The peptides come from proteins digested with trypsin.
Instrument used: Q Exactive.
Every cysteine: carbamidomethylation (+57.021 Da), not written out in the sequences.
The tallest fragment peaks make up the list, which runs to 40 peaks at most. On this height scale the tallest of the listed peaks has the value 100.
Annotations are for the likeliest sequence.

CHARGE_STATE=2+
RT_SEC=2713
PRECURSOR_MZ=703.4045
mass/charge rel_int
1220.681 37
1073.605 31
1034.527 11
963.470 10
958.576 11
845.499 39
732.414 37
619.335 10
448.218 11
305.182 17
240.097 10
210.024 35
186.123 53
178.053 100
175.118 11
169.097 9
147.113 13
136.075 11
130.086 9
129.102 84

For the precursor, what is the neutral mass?
Computed: 1404.794 Da. Method: (m/z − 1.00728) × 2.

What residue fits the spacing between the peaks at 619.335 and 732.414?
A gap of 113.079 fits leucine or isoleucine (L/I), residue mass 113.084.

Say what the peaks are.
[(129.102, "y1-H2O+"), (130.086, "y1-NH3+"), (147.113, "y1+"), (169.097, "b2-NH3+"), (186.123, "b2+"), (305.182, "y3+"), (448.218, "b4+"), (619.335, "y6+"), (732.414, "y7+"), (845.499, "y8+"), (958.576, "y9+"), (1073.605, "y10+"), (1220.681, "y11+")]

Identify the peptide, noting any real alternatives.
GKFDLILNTVSAK - confident

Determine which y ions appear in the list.
y1, y3, y6, y7, y8, y9, y10 and y11.